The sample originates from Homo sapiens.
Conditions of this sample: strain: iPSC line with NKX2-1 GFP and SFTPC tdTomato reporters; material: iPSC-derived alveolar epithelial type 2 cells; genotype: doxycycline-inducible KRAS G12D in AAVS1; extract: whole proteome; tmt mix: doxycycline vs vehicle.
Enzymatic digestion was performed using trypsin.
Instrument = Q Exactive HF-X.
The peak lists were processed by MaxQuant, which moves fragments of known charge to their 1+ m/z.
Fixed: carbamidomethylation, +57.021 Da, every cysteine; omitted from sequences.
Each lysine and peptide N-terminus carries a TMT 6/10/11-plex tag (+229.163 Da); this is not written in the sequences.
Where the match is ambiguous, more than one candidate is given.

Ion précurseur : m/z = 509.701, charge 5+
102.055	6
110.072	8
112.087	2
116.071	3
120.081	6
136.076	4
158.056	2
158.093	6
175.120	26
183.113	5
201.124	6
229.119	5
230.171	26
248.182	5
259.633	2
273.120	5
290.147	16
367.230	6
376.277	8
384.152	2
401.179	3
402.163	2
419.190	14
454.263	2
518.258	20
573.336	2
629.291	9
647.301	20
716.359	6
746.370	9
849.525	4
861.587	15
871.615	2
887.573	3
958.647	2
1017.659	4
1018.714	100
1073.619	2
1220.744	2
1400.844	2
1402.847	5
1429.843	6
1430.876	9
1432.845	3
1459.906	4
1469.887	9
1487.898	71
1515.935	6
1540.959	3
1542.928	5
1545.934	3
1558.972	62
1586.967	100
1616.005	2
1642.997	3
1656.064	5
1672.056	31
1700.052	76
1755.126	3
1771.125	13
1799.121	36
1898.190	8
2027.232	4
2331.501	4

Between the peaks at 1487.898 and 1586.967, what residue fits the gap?
The two peaks differ by 99.069; this matches valine (V), residue mass 99.068.

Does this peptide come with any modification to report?
Nope.

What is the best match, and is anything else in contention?
HSFDKKGVIVVEVEDR [almost certain]

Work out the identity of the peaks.
1586.97 -> b8, 1700.05 -> b9, 1487.90 -> b7, 1558.97 -> a8, 1799.12 -> b10, 1672.06 -> a9, 175.12 -> y1, 230.17 -> cleaved tag, 647.30 -> y5, 518.26 -> y4, 290.15 -> y2, 419.19 -> y3, 1771.13 -> a10, 629.29 -> y5-18, 1469.89 -> b7-18, 746.37 -> y6, 1430.88 -> b6, 1898.19 -> b11, 110.07 -> immonium H, 102.06 -> immonium E, 716.36 -> b4, 201.12 -> internal VE-28, 158.09 -> y1-17, 367.23 -> b1, 120.08 -> immonium F, 229.12 -> internal VE, 273.12 -> y2-17, 2027.23 -> b12, 1459.91 -> a7, 401.18 -> y3-18, 887.57 -> internal DKKG, 1073.62 -> b5, 454.26 -> b2, 402.16 -> y3-17, 871.62 -> internal KKGV, 112.09 -> immonium R-17, 573.34 -> a3, 259.63 -> y4^2

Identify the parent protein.
Translational activator of cytochrome c oxidase 1 (TACO1, Q9BSH4), residues 181 to 196.